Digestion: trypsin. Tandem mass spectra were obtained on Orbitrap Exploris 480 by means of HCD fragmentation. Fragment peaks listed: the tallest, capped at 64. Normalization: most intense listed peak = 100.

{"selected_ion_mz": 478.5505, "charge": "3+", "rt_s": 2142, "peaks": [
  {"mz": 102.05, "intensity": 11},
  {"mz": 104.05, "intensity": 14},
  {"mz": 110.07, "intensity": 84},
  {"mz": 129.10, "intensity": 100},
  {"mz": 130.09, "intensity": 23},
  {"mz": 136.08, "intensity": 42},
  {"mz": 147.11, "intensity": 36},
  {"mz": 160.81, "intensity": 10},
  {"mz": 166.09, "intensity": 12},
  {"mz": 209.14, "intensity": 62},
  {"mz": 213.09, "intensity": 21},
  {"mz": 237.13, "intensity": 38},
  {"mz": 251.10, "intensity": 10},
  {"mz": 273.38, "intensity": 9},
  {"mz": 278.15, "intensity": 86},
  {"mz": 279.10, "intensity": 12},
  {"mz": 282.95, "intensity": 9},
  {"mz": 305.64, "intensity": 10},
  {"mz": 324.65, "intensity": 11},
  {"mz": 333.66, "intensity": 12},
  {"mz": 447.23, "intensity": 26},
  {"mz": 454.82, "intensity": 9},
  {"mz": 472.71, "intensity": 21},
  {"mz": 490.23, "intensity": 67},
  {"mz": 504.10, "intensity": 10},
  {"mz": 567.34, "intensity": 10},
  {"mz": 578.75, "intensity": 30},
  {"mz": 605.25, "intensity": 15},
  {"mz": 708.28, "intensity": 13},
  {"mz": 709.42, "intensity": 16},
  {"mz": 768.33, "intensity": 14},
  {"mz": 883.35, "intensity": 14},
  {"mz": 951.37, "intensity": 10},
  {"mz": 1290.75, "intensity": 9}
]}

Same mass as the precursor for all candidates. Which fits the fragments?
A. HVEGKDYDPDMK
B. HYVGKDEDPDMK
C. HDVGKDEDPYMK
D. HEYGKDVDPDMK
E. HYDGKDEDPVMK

The answer is A, HVEGKDYDPDMK.

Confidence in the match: 99%
Peak assignments: 102.05 [immonium E]; 104.05 [immonium M]; 110.07 [immonium H]; 129.10 [y1-H2O]; 130.09 [y1-NH3]; 136.08 [immonium Y]; 147.11 [y1]; 209.14 [a2]; 213.09 [internal-DP]; 237.13 [b2]; 251.10 [internal-DY-CO]; 278.15 [y2]; 279.10 [internal-DY]; 324.65 [b6-H2O^2]; 333.66 [b6^2]; 472.71 [b8^2]; 490.23 [y4]; 578.75 [b10^2]; 605.25 [y5]; 768.33 [y6]; 883.35 [y7]